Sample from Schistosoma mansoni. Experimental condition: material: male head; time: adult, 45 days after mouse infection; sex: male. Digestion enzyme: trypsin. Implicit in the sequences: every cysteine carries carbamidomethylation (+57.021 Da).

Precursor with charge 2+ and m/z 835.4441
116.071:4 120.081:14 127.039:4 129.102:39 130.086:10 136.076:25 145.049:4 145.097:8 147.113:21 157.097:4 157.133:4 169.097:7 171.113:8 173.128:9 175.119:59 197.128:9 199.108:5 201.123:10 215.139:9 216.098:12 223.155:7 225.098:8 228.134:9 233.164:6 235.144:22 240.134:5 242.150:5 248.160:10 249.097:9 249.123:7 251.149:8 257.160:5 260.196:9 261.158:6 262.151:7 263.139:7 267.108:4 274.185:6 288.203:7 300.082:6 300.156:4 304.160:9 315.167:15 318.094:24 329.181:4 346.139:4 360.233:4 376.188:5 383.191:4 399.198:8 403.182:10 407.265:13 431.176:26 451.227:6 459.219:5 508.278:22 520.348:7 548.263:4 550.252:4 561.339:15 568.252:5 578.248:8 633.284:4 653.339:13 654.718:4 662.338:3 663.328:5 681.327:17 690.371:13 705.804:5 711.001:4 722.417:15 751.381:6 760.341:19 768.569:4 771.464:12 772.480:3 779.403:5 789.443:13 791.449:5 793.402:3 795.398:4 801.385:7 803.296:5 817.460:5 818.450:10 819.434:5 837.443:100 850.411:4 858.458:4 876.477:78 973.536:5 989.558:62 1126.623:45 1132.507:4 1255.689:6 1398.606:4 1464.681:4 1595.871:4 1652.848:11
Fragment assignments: b2 at 171.11, y1 at 175.12, int(GGT) at 216.10, b3 at 228.13, y2-NH3 at 257.16, y2 at 274.19, b4 at 329.18, y5 at 561.34, a7 at 653.34, b7-H2O at 663.33, b7 at 681.33, y6 at 690.37, y7 at 789.44, y8-H2O at 858.46, y8 at 876.48, y9 at 989.56, y10 at 1126.62
Match: IGGTSQHLSVETSVVR
Confidence: 0.99
Lower-ranked matches: none
Precursor error: -3.5 ppm
Bonds covered: 11 of 15
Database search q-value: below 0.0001
Observed mass: 1668.874 Da